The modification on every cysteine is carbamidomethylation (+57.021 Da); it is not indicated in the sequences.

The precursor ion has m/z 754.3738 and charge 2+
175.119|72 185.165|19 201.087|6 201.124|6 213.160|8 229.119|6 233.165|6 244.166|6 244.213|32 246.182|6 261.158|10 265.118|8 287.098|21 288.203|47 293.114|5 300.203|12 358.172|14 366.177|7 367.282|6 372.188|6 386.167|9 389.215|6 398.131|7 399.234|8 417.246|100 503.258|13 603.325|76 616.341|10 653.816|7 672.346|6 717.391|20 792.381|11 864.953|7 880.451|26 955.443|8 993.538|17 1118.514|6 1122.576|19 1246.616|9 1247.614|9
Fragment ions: y(3) 261.158; b(4) 287.098; a(5) 358.172; y(4)-NH3 372.188; b(5) 386.167; y(4) 389.215; y(5) 503.258; y(6) 616.341; y(7) 717.391; y(8) 880.451; y(9) 993.538; y(10) 1122.576
Candidates, best first:
1. GGGDVELYTLNQGGK (99%)
Formula: C64H102N18O24; Explained intensity: 25%; Bonds covered: 9 of 14; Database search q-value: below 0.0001; From protein: Protein kinase, putative (EHI_135190, C4M105); Organism: Entamoeba histolytica; Precursor neutral mass: 1506.733 Da

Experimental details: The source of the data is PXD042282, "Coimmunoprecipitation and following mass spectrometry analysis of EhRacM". The analysed material came from Entamoeba histolytica HM-1:IMSS. Sample conditions: strain: HM-1:IMSS; material: trophozoites; genotype: HA-EhRacM overexpression; treatment: DSP crosslinking; medium: BIS medium; extract: anti-HA co-immunoprecipitation eluate. Protease used: trypsin. The instrument used was Orbitrap Fusion Lumos.